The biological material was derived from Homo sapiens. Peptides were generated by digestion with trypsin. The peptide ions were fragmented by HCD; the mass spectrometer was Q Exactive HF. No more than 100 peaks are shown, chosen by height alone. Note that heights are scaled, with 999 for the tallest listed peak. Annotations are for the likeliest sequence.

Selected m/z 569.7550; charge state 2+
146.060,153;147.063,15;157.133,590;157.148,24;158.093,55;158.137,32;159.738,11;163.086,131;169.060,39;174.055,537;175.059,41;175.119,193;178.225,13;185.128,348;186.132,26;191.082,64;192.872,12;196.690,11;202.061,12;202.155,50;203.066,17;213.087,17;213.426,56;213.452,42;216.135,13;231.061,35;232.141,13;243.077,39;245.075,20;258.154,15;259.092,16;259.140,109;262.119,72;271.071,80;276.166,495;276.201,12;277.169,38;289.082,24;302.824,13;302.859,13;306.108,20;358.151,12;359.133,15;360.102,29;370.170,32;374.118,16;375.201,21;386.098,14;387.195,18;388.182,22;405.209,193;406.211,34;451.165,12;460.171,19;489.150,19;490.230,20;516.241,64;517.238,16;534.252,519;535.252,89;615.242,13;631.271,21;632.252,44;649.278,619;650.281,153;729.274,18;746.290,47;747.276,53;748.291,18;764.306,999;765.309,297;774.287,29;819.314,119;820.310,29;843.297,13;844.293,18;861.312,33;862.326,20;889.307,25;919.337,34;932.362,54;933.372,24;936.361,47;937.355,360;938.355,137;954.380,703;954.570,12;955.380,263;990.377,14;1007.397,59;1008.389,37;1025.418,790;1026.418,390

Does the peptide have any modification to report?
The answer is yes: oxidation to kynurenine on W3.

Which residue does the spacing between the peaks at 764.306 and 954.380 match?
The match is tryptophan (W) with oxidation to kynurenine: gap 190.074, residue mass 190.074.

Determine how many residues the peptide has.
9 residues.

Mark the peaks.
175.119 y1+ +R | 276.166 y2+ +T | 405.209 y3+ +E | 534.252 y4+ +E | 649.278 y5+ +D | 764.306 y6+ +D | 954.380 y7+ +W(+3.99) | 1025.418 y8+ +A | 185.128 b2+ +IA | 375.201 b3+ +W(+3.99) | 490.230 b4+ +D | 158.093 y1-NH3+ | 258.154 y2-H2O+ | 259.140 y2-NH3+ | 387.195 y3-H2O+ | 388.182 y3-NH3+ | 516.241 y4-H2O+ | 631.271 y5-H2O+ | 632.252 y5-NH3+ | 746.290 y6-H2O+ | 747.276 y6-NH3+ | 936.361 y7-H2O+ | 937.355 y7-NH3+ | 1007.397 y8-H2O+ | 157.133 a2+ | 203.066 int. DD-CO | 231.061 int. DD | 245.075 int. DE | 259.092 int. EE | 262.119 int. AW(+3.99) | 306.108 int. W(+3.99)D | 360.102 int. DDE | 374.118 int. DEE | 158.137 a2+ isotope | 186.132 b2+ isotope | 277.169 y2+ isotope | 406.211 y3+ isotope | 535.252 y4+ isotope | 650.281 y5+ isotope | 765.309 y6+ isotope | 938.355 y7-NH3+ isotope | 955.380 y7+ isotope | 1026.418 y8+ isotope

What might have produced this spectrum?
* IAW(+3.99)DDEETR, 0.90

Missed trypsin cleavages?
No site was missed.